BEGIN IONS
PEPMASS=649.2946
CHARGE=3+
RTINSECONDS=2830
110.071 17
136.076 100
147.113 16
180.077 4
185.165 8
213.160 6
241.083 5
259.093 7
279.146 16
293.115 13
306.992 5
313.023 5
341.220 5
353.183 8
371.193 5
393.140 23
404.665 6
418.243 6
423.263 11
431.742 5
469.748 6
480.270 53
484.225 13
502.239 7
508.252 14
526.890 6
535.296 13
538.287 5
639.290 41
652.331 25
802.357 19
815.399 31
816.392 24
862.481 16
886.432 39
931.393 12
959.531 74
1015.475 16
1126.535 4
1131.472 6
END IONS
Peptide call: (ac)-HVQTMYEEAYNDYLK, probability 0.99
Mods: acetylation on the N-terminus; Elemental formula: C87H124N20O29S; Theoretical neutral mass: 1944.8564 Da; Taxon: Homo sapiens
Marked peaks: {"110.071": "imm. H", "136.076": "imm. Y", "147.113": "y1", "180.077": "b1", "241.083": "int(EE-H2O)", "259.093": "int(EE)", "279.146": "b2", "293.115": "int(YE)", "393.140": "int(YND)", "423.263": "y3", "508.252": "b4", "538.287": "y4", "639.290": "b5", "652.331": "y5", "802.357": "b6", "815.399": "y6", "886.432": "y7", "931.393": "b7", "1015.475": "y8", "1131.472": "b9"}

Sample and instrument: The analysed material came from Homo sapiens. Proteins were subjected to digestion with trypsin. The method of fragmentation was HCD.